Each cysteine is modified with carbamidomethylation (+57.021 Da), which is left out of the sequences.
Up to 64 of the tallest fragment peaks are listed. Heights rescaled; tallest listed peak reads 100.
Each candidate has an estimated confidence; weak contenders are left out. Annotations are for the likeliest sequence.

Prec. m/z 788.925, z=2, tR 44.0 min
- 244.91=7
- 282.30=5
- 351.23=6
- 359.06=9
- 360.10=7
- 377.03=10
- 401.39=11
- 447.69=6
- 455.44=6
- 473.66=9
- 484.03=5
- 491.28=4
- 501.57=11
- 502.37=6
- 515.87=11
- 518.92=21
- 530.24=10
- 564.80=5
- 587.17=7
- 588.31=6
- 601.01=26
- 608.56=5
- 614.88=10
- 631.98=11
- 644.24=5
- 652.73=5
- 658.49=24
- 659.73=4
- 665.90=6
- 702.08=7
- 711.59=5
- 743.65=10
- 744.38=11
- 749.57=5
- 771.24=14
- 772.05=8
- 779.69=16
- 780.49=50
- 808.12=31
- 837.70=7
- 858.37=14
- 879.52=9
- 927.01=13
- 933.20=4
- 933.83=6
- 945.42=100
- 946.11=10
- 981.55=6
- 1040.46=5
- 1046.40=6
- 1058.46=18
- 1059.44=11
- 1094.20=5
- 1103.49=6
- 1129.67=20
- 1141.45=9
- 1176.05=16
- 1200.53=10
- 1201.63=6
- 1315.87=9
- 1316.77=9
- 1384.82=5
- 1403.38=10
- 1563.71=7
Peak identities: 401.39 y3, 644.24 y5, 858.37 y7, 945.42 y8, 473.66 y8 2+, 1058.46 y9, 1129.67 y10, 1200.53 y11, 601.01 y11 2+, 658.49 y12 2+, 377.03 b3, 518.92 b5, 631.98 b6, 933.20 b9, 1040.46 y9-H2O, 244.91 b2-NH3, 359.06 b3-H2O, 702.08 b7-NH3, 491.28 a5, 779.69 precursor-H2O 2+, 1059.44 y9 isotope, 1201.63 y11 isotope
Peptide matches: {"NFDAAISDVKDLIR": 0.99}
Modified residues: none | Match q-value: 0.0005 | From protein: Aminotransferase (C8U37_1308, A0A2T5I8U2) | Measured neutral mass: 1575.835 Da | Order not shown by the fragments: N1-F2, D8-V9, K10-D11, L12-R14

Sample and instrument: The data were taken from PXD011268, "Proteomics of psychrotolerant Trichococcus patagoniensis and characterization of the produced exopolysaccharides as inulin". Species sampled: Trichococcus patagoniensis. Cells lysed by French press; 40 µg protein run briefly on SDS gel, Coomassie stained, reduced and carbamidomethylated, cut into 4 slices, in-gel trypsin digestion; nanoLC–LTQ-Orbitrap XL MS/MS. Sample conditions: strain: DSM 18806T; material: cells; treatment: growth at 30 °C; extract: French press lysate, in-gel tryptic digest; fraction: gel slice b. Enzyme used for proteolysis: trypsin. Spectra were acquired by CID fragmentation. MS2 resolution: low (0.5 m/z tolerance).